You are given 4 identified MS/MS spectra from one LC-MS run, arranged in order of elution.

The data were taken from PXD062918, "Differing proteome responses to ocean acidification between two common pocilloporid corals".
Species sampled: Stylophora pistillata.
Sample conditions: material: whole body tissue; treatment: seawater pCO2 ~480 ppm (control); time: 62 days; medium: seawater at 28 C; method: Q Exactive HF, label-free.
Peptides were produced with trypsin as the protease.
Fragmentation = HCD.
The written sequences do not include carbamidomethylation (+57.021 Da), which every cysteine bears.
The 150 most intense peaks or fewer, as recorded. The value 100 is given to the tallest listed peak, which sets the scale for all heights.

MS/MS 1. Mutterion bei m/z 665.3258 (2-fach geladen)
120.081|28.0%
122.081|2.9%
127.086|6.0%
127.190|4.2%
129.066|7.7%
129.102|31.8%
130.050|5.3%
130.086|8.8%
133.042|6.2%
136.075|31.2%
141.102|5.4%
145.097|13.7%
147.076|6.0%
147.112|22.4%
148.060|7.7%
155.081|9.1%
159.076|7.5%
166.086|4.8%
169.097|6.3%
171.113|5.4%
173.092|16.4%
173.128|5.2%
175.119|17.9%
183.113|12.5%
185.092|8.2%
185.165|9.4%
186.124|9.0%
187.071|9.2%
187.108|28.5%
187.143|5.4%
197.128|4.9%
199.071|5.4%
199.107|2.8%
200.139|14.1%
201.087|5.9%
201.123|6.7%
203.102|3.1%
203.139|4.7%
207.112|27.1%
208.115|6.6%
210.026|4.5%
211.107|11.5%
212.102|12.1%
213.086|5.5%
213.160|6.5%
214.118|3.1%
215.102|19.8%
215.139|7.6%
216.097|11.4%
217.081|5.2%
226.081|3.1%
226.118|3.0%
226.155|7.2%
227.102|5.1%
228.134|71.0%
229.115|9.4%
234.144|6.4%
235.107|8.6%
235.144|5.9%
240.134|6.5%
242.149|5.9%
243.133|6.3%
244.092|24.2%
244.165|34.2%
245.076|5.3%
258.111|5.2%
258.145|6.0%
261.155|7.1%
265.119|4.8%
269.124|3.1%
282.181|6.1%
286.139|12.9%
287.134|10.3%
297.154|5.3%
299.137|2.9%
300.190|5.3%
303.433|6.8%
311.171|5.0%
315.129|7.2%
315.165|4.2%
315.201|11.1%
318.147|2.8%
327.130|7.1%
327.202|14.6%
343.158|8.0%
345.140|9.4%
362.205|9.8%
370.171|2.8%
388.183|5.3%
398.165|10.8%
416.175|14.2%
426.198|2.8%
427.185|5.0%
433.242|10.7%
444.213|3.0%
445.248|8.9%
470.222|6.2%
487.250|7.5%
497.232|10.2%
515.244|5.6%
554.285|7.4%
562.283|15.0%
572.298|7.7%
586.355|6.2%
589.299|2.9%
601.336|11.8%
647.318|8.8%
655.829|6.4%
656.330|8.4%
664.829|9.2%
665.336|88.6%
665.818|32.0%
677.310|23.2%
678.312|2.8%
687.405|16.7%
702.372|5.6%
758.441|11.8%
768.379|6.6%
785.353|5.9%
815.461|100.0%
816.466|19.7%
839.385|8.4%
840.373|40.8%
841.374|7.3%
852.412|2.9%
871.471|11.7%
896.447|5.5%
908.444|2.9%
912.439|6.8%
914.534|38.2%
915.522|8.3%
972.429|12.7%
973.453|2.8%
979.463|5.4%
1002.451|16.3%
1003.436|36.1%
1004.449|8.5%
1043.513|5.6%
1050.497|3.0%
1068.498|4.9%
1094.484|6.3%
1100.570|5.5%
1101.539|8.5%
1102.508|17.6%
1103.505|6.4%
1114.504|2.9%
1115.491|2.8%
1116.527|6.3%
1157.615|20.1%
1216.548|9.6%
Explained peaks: 147.112 y1 +K, 261.155 y3 +GG, 362.205 y4 +T, 433.242 y5 +A, 562.283 y6 +E, 839.385 y8 +YN, 1002.451 y9 +Y, 228.134 b2 +IN, 327.202 b3 +V, 1068.498 b9, 129.102 y1-H2O, 130.086 y1-NH3, 186.124 y2-H2O, 187.108 y2-NH3, 211.107 b2-NH3, 1050.497 b9-H2O, 200.139 a2, 664.829 p++, 216.097 internal TGG, 287.134 internal ATGG, 315.129 internal NEA, 416.175 internal NEAT, 426.198 internal VYY, 136.075 immonium Y, 665.336 p++ isotope
Putative peptide: INVYYNEATGGK selected as M+1 (probable, 85%); alternatively another sequence or form (unlikely, 15%)
Modified residues: none
Molecular formula: C59H89N15O20
Explained intensity: 28%

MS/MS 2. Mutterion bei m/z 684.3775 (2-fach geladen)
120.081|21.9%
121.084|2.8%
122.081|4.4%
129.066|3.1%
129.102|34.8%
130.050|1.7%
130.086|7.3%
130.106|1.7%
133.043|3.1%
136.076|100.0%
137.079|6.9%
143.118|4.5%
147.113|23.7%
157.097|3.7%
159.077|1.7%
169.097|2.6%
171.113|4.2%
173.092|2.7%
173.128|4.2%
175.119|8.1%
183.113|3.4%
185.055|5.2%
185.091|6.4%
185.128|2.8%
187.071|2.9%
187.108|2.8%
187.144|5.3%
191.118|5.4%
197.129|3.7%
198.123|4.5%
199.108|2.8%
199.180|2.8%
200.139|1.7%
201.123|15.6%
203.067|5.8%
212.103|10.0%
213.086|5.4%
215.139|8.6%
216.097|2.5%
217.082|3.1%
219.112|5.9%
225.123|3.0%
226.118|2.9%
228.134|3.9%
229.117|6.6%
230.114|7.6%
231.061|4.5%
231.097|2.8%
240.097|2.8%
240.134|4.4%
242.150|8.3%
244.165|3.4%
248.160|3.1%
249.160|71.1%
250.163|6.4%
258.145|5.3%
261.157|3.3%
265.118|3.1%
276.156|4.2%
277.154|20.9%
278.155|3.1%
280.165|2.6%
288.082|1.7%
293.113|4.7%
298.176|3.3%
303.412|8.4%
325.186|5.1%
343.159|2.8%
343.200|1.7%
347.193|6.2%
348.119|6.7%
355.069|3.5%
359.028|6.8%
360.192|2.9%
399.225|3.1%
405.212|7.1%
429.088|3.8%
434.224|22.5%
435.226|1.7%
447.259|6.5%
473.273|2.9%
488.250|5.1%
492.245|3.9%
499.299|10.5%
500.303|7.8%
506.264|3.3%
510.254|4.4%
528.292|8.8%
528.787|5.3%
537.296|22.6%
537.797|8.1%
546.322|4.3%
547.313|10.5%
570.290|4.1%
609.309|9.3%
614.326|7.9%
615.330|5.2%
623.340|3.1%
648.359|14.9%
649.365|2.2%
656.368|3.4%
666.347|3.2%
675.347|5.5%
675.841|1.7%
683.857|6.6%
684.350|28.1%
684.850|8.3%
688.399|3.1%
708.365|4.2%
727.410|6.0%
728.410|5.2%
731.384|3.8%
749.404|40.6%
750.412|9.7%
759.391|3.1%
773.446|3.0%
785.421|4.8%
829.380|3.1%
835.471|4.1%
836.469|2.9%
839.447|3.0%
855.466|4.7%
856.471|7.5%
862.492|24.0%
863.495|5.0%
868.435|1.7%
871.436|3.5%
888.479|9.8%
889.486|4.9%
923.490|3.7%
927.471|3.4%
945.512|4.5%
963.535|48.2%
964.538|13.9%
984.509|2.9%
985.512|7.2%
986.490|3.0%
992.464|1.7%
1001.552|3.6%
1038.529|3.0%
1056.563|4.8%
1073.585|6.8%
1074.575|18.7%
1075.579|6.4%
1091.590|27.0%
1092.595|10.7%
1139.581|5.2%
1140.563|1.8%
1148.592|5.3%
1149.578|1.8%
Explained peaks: 147.113 y1 +K, 276.156 y2 +E, 347.193 y3 +A, 434.224 y4 +S, 547.313 y5 +I, 648.359 y6 +T, 749.404 y7 +T, 862.492 y8 +L, 963.535 y9 +T, 1091.590 y10 +Q, 277.154 b2 +YL, 405.212 b3 +Q, 506.264 b4 +T, 129.102 y1-H2O, 130.086 y1-NH3, 258.145 y2-H2O, 473.273 y9-H2O++, 1073.585 y10-H2O, 537.296 y10-H2O++, 488.250 b4-H2O, 1074.575 b10-H2O, 249.160 a2, 159.077 internal SA, 173.128 internal IS-CO, 183.113 internal IS-H2O, 187.144 internal TL-CO, 197.129 internal TL-H2O, 201.123 internal IS, 212.103 internal QT-H2O, 215.139 internal TL, 230.114 internal QT, 242.150 internal LQ, 325.186 internal LQT-H2O, 343.200 internal LQT, 136.076 immonium Y, 130.106 y1-H2O isotope, 137.079 immonium Y isotope, 250.163 a2 isotope, 278.155 b2 isotope, 435.226 y4 isotope, 537.797 y10-H2O++ isotope, 649.365 y6 isotope, 750.412 y7 isotope, 863.495 y8 isotope, 964.538 y9 isotope, 1075.579 b10-H2O isotope, 1092.595 y10 isotope
Putative peptide: YLQTLTTISAEK (confident, 99%)
Modified residues: none
Molecular formula: C61H102N14O21
Precursor mass error: +4.4 ppm
Explained intensity: 58%

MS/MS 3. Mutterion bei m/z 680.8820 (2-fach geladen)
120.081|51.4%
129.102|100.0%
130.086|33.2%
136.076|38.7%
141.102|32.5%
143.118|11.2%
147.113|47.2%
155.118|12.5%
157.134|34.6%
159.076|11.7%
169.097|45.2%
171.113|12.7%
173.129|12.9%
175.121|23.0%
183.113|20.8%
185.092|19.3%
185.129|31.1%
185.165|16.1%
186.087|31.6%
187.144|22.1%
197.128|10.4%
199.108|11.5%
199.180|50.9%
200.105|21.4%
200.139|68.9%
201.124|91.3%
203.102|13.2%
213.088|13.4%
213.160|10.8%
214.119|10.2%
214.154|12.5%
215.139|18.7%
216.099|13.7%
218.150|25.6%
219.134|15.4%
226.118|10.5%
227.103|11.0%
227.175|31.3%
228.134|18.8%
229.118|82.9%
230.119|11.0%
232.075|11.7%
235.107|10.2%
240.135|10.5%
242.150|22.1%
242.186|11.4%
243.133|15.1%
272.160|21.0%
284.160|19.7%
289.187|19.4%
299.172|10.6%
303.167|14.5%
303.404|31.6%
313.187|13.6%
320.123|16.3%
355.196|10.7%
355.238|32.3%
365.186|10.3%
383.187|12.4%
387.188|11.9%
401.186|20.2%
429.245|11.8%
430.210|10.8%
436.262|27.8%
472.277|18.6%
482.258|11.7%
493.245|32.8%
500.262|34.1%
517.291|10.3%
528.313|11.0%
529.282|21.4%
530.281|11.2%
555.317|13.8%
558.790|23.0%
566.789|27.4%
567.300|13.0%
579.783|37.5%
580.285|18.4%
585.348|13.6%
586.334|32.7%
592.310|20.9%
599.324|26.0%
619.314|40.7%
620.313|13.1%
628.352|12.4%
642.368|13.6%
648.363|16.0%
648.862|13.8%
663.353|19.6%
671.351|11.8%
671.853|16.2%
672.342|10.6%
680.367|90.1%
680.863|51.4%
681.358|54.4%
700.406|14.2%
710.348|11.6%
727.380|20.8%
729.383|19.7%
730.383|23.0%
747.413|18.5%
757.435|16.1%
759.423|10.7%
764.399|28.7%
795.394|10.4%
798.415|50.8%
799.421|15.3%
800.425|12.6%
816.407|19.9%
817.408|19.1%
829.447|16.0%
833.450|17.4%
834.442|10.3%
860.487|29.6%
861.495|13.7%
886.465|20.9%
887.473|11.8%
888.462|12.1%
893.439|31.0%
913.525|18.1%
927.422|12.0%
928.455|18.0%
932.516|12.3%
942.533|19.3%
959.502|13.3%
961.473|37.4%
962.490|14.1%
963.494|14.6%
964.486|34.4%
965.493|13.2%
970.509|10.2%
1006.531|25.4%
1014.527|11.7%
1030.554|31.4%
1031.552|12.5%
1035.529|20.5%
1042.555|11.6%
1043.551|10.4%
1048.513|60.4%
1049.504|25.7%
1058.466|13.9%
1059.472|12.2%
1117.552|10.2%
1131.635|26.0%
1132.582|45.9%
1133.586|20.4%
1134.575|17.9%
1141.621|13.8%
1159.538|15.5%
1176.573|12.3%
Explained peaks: 147.113 y1 +K, 365.186 y3 +AM(ox), 493.245 y5 +GA, 592.310 y6 +V, 663.353 y7 +A, 764.399 y8 +T, 893.439 y9 +E, 1006.531 y10 +L, 1134.575 y11 +Q, 227.175 b2 +II, 355.238 b3 +Q, 129.102 y1-H2O, 130.086 y1-NH3, 429.245 y5-CH4SO, 528.313 y6-CH4SO, 829.447 y9-CH4SO, 942.533 y10-CH4SO, 1117.552 y11-NH3, 558.790 y11-H2O++, 199.180 a2
Putative peptide: IIQLETAVGAAM(ox)K (probable, 95%)
Modified residues: oxidation on M12
Molecular formula: C59H105N15O19S
Precursor mass error: +4.6 ppm
Explained intensity: 17%
Likely co-fragmented peptide: LAQSYAQYFAAK, 2+, precursor 680.85. Ions: 185.129 b2, 218.150 y2, 289.187 y3, 313.187 b3, 599.324 y5, 727.380 y6, 798.415 y7, 1048.513 y9, 1176.573 y10

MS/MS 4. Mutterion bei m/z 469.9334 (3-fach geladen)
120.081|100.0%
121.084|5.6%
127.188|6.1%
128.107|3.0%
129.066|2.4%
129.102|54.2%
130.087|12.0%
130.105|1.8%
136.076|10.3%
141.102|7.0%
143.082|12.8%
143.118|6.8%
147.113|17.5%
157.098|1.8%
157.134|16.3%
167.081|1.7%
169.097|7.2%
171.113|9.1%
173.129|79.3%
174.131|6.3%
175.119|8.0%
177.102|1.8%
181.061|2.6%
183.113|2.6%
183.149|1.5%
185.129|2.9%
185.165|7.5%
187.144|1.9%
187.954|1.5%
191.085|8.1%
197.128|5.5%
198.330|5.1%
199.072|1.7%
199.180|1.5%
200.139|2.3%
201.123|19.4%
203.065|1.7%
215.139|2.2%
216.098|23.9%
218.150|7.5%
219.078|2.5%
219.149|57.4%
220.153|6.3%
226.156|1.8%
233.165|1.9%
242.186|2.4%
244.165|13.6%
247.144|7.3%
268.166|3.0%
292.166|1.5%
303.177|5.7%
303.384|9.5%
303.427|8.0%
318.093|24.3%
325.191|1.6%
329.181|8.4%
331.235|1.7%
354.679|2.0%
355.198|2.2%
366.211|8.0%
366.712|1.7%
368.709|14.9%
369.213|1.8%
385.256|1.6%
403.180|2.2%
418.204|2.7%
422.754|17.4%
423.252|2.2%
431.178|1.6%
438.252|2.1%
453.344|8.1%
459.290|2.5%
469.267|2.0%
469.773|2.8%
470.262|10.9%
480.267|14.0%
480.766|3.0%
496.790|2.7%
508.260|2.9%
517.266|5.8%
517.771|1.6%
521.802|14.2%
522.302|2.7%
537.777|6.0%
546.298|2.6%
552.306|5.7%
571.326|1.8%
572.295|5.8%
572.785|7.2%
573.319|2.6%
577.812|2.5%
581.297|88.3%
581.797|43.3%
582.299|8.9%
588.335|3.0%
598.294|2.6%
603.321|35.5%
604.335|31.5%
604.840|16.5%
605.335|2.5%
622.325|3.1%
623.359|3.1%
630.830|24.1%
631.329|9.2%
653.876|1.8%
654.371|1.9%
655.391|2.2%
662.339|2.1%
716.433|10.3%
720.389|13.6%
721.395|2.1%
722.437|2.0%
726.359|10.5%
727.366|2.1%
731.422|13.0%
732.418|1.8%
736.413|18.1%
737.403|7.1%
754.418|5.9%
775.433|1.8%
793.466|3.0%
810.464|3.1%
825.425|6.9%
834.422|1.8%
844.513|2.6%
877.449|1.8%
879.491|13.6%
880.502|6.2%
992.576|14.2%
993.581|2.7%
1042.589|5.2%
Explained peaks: 147.113 y1 +K, 218.150 y2 +A, 331.235 y3 +L, 459.290 y4 +Q, 588.335 y5 +E, 716.433 y6 +K, 879.491 y7 +Y, 992.576 y8 +L, 496.790 y8++, 604.335 y10++ +SQ, 653.876 y11++ +V, 201.123 b2 +TV, 129.102 y1-H2O, 130.087 y1-NH3, 200.139 y2-H2O, 552.306 y9-NH3++, 183.113 b2-H2O, 173.129 a2, 329.181 internal SQL, 136.076 immonium Y, 130.105 y1-H2O isotope, 174.131 a2 isotope, 604.840 y10++ isotope, 880.502 y7 isotope, 993.581 y8 isotope
Putative peptide: TVSQLYKEQLAK (confident, 99%)
Modified residues: none
Molecular formula: C63H106N16O20
Precursor mass error: +1.0 ppm
Explained intensity: 27%